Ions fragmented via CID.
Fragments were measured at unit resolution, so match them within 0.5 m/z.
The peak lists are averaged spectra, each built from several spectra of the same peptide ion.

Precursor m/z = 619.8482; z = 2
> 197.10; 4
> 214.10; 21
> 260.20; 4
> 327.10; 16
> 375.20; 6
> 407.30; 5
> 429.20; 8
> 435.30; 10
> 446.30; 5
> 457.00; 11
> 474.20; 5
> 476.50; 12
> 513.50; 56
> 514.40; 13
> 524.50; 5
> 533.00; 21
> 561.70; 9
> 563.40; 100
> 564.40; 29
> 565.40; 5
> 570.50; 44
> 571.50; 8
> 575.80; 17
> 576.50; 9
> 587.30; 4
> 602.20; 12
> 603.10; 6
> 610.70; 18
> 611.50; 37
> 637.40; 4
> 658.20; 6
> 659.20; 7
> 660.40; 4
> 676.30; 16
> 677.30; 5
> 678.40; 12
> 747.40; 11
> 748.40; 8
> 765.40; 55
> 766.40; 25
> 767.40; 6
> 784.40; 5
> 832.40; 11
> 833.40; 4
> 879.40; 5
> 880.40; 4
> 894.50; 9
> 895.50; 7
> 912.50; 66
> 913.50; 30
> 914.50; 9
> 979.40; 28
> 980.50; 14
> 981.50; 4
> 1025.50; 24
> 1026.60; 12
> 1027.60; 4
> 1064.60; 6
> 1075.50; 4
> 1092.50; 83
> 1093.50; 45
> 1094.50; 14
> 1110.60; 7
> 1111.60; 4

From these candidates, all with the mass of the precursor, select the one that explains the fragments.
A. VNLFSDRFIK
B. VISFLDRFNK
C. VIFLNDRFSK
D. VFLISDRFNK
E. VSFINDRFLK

A, i.e. VNLFSDRFIK. The b and y ions that match come to 18 for A, 5 for B, 8 for C, 5 for D and 10 for E.

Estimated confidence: near certain, 99%
Fragment matches: 197.10 (b2-NH3+), 214.10 (b2+), 260.20 (y2+), 327.10 (b3+), 407.30 (y3+), 446.30 (a4+), 457.00 (y7++ or b4-NH3+), 474.20 (b4+), 513.50 (y8++), 563.40 (y4+), 564.40 (y4+ 13C), 570.50 (y9++), 610.70 (precursor-H2O++), 658.20 (b6-H2O+), 659.20 (b6-NH3+), 676.30 (b6+), 677.30 (b6+ 13C), 678.40 (y5+), 747.40 (y6-H2O+), 765.40 (y6+), 766.40 (y6+ 13C), 832.40 (b7+), 833.40 (b7+ 13C), 894.50 (y7-H2O+), 912.50 (y7+), 913.50 (y7+ 13C), 979.40 (b8+), 980.50 (b8+ 13C), 1025.50 (y8+), 1026.60 (y8+ 13C), 1064.60 (a9+), 1075.50 (b9-NH3+), 1092.50 (b9+), 1093.50 (b9+ 13C)